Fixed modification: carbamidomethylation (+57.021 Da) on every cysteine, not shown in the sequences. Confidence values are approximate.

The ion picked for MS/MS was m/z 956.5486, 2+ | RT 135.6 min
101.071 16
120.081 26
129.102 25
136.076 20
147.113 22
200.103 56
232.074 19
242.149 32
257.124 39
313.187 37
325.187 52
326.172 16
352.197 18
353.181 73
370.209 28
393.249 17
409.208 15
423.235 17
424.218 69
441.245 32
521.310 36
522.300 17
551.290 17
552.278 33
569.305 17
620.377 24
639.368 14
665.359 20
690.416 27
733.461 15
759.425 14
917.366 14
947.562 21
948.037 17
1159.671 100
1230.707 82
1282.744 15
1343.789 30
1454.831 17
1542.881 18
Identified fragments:
a1: 101.071
immonium F: 120.081
y1-18: 129.102
y1: 147.113
b2: 200.103
int QI: 242.149
b3: 257.124
int LAQ: 313.187
int PDL: 326.172
b4-18: 352.197
b4-17: 353.181
b4: 370.209
y3: 393.249
b5-18: 423.235
b5-17: 424.218
b5: 441.245
y4: 521.310
b6-18: 551.290
b6-17: 552.278
b6: 569.305
y5: 620.377
int PDLTLV: 639.368
b7-17: 665.359
y6: 733.461
prec-17^2: 948.037
y10: 1159.671
y11: 1230.707
y12: 1343.789
y13-17: 1454.831
y14: 1542.881
Top candidate: QAGLAQIAPDLTLVQFVK (confidence 99%)
PTMs: none | Elemental formula: C88H146N22O25 | Monoisotopic mass: 1911.0829 Da | Mass error: -0.2 ppm | Share of listed intensity explained: 82% | From protein: Solute carrier organic anion transporter family member 2B1 (Slco2b1, Q8BXB6) | Species: Mus musculus | Order taken from the database: Q1-A2, P9-T12, F16-V17

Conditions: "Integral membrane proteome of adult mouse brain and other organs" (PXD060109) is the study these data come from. Source species: Mus musculus. Sample details: genotype: wild type; material: spleen; extract: integral membrane fraction (carbonate-extracted); time: adult. Enzyme used for proteolysis: trypsin.